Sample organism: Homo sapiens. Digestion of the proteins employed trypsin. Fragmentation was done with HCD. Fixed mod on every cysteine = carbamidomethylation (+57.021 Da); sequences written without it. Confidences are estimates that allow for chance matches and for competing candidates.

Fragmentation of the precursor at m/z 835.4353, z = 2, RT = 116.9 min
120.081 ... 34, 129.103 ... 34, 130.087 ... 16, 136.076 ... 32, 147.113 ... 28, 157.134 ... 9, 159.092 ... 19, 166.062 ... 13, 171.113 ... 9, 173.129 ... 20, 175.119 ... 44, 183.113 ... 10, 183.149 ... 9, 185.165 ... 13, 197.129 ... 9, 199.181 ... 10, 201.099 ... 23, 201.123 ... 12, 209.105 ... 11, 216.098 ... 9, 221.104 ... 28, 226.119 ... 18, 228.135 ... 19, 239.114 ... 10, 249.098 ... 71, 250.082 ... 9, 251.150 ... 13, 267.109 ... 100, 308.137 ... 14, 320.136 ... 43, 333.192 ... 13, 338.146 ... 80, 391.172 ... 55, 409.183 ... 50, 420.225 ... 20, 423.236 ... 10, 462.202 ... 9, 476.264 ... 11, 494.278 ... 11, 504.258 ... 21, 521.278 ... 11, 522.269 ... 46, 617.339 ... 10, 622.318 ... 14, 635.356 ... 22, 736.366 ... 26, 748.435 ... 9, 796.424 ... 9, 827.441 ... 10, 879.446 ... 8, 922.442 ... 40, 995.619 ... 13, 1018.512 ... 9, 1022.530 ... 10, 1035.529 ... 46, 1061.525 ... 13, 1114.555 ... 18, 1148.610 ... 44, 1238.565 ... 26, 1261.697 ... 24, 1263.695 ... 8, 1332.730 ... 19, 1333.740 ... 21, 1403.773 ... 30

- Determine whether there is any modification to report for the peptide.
  No, nothing to report.

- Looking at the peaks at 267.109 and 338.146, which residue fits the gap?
  The interval measures 71.037 and matches alanine (A), residue mass 71.037.

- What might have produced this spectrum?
  EHAAIILWNTTSWK
Confidence: 0.99

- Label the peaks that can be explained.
  129.103 (y(1)-H2O), 130.087 (y(1)-NH3), 147.113 (y(1)), 159.092 (Imm-W), 209.105 (HA internal), 216.098 (NT internal), 239.114 (a(2)), 249.098 (b(2)-H2O), 267.109 (b(2)), 320.136 (b(3)-H2O), 333.192 (y(2)), 338.146 (b(3)), 391.172 (b(4)-H2O), 409.183 (b(4)), 420.225 (y(3)), 504.258 (b(5)-H2O), 521.278 (y(4)), 522.269 (b(5)), 617.339 (b(6)-H2O), 622.318 (y(5)), 635.356 (b(6)), 736.366 (y(6)), 748.435 (b(7)), 922.442 (y(7)), 1018.512 (y(8)-NH3), 1035.529 (y(8)), 1148.610 (y(9)), 1261.697 (y(10)), 1332.730 (y(11)), 1333.740 (y(11)+i), 1403.773 (y(12))

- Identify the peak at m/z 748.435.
  mz=748.435; ion=b(7); description=the first 7 residues (EHAAIIL), charge 1+

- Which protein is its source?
  Elongator complex protein 2 (ELP2, Q6IA86), residues 592 to 605.

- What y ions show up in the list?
  y1, y2, y3, y4, y5, y6, y7, y8, y9, y10, y11 and y12.